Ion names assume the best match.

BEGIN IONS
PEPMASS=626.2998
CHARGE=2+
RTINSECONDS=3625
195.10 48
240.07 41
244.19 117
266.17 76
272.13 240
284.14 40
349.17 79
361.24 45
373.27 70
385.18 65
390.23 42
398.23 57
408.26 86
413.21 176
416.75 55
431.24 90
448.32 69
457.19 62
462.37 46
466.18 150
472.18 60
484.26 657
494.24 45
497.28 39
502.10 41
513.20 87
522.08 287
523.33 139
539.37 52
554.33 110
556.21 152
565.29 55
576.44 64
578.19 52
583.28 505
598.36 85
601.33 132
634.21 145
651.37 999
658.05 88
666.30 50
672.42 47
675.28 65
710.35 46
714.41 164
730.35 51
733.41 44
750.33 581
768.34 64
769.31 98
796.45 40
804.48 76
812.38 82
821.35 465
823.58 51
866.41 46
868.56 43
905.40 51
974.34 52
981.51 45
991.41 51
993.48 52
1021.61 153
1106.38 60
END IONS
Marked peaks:
408.26: y3+ +FNK
522.08: y4+ +N
651.37: y5+ +E
750.33: y6+ +V
821.35: y7+ +A
1021.61: y9+ +AE
431.24: b4+
601.33: b6+ +AV
730.35: b7+ +E
991.41: b9+ +NF
244.19: y2-NH3+
390.23: y3-H2O+
634.21: y5-NH3+
733.41: y6-NH3+
804.48: y7-NH3+
284.14: b3-H2O+
413.21: b4-H2O+
484.26: b5-H2O+
583.28: b6-H2O+
974.34: b9-NH3+
Best match: ETAEAVENFNK
Estimated probability: 0.99
Molecular formula: C53H82N14O21 | Mass error: +5.7 ppm | Explained intensity: 60% | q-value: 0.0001 | Stretches of unproven order: E1-T2, A3-E4, N10-K11

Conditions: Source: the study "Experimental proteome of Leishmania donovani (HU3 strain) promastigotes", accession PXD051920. Taxon: Leishmania donovani. Sample conditions: strain: HU3; material: promastigote cells; time: mid-logarithmic growth phase; medium: RPMI with 10% fetal bovine serum and hemin. Proteolytic enzyme: trypsin. Acquired on LTQ Orbitrap Velos. MS2 resolution: low (0.5 m/z tolerance).